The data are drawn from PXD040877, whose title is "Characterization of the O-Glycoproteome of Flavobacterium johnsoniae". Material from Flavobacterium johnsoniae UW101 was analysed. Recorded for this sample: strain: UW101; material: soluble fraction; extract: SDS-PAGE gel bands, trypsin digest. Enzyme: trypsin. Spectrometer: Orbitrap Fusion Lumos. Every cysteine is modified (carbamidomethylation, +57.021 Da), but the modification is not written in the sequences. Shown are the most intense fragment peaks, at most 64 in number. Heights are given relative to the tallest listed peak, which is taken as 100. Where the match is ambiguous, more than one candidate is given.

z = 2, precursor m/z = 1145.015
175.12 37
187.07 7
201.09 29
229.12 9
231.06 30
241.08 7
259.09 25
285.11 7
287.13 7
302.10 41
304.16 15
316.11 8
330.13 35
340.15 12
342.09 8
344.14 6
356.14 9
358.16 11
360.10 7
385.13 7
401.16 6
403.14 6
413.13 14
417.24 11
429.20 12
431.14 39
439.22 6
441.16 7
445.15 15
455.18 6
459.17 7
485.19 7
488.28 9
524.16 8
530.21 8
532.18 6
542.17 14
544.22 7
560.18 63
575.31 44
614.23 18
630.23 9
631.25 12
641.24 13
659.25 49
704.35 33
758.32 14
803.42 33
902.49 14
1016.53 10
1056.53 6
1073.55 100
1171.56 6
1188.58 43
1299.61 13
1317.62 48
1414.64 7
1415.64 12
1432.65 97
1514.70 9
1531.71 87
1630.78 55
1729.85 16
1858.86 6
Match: DDAEEVVVDEDGNVVESAIER
Confidence: 99%
Runners-up: n/a
Modified residues: none; Chemical formula: C93H149N25O42; Theoretical neutral mass: 2288.0292 Da; Share of listed intensity explained: 91%; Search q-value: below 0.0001; Organism: Flavobacterium johnsoniae; Residues whose order the peaks leave open: none
Ion assignments:
175.12 37 y1
187.07 7 internal DA
201.09 29 internal AE
229.12 9 internal EV
231.06 30 b2
241.08 7 internal EE-H2O
259.09 25 internal EE
285.11 7 unassigned
287.13 7 y2-NH3
302.10 41 b3
304.16 15 y2
316.11 8 internal DAE
330.13 35 internal AEE
340.15 12 internal EEV-H2O
342.09 8 internal DED-H2O
344.14 6 internal VDE
356.14 9 unassigned
358.16 11 internal EEV
360.10 7 internal DED
385.13 7 unassigned
401.16 6 unassigned
403.14 6 a4
413.13 14 b4-H2O
417.24 11 y3
429.20 12 internal AEEV
431.14 39 b4
439.22 6 unassigned
441.16 7 unassigned
445.15 15 internal DAEE
455.18 6 unassigned
459.17 7 internal VDED
485.19 7 unassigned
488.28 9 y4
524.16 8 unassigned
530.21 8 unassigned
532.18 6 a5
542.17 14 b5-H2O
544.22 7 unassigned
560.18 63 b5
575.31 44 y5
614.23 18 unassigned
630.23 9 unassigned
631.25 12 a6
641.24 13 b6-H2O
659.25 49 b6
704.35 33 y6
758.32 14 b7
803.42 33 y7
902.49 14 y8
1016.53 10 y9
1056.53 6 y10-NH3
1073.55 100 y10
1171.56 6 y11-NH3
1188.58 43 y11
1299.61 13 y12-H2O
1317.62 48 y12
1414.64 7 y13-H2O
1415.64 12 unassigned
1432.65 97 y13
1514.70 9 y14-NH3
1531.71 87 y14
1630.78 55 y15
1729.85 16 y16
1858.86 6 unassigned